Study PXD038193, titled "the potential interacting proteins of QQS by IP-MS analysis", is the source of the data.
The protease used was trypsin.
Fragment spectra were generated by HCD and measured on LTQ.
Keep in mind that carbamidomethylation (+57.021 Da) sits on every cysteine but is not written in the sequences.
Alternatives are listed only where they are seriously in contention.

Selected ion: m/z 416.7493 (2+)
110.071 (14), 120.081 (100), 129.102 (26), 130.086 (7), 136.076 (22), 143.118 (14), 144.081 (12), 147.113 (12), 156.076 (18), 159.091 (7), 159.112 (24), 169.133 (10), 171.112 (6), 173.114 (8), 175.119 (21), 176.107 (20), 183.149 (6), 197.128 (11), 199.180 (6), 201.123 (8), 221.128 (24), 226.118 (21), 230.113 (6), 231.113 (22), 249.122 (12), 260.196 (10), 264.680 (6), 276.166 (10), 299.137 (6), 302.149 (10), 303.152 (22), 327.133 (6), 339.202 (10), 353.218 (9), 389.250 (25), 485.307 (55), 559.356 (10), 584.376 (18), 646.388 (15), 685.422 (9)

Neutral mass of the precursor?
The expression (m/z − 1.00728) × 2 evaluates to 831.484 Da.

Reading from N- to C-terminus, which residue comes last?
Lysine [K].

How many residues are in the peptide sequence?
It contains 7 residues.

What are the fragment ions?
120.08 is immonium F; 129.10 is y_1-18; 130.09 is y_1-17; 147.11 is y_1; 169.13 is int VP-28; 197.13 is int VP; 201.12 is int TV; 221.13 is a_2; 226.12 is int PQ; 231.11 is b_2-18; 249.12 is b_2; 260.20 is y_2; 339.20 is int PQI; 485.31 is y_4; 584.38 is y_5; 685.42 is y_6

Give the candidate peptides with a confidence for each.
FTVPQIK (confidence 0.99)

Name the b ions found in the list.
b2.

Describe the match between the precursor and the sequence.
The mass error is -1.7 ppm, as the calculated m/z is 416.7500.

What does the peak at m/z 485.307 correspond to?
m/z 485.307 is due to y_4, that is, the last 4 residues (PQIK), charge 1+.

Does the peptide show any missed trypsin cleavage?
No, none.